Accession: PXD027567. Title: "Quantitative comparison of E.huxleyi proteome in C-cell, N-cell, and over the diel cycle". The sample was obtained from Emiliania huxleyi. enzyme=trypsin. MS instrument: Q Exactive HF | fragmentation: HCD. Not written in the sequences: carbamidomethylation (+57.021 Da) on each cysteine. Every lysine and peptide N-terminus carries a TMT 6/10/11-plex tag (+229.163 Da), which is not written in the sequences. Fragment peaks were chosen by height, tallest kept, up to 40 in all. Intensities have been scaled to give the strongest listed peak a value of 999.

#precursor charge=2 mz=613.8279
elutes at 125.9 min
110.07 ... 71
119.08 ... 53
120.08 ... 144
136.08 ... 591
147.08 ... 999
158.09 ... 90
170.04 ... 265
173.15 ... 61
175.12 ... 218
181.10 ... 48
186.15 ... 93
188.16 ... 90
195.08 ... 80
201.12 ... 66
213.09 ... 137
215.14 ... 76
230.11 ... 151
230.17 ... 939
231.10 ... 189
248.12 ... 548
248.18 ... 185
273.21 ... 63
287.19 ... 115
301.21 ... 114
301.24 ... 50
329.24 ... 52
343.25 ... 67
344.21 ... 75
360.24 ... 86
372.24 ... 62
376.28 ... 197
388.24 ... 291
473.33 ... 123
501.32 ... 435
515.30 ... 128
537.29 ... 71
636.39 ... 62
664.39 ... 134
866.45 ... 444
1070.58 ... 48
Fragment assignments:
y1 +Q: 147.08
y2 +T: 248.12
b1 +G: 287.19
b2 +T: 388.24
b3 +L: 501.32
b4 +Y: 664.39
b6 +SD: 866.45
y2-H2O: 230.11
y2-NH3: 231.10
a2: 360.24
a3: 473.33
a4: 636.39
int. TL: 215.14
immonium Y: 136.08
cleaved tag: 230.17
Rank 1: GTLYSDITQ (confidence 0.99)
Molecular formula: C51[13C]4H88N11[15N]O19
Explained intensity: 67%
Cleavages seen: 7 of 8
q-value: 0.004
Observed mass: 1225.641 Da
Order taken from the database: S5-D6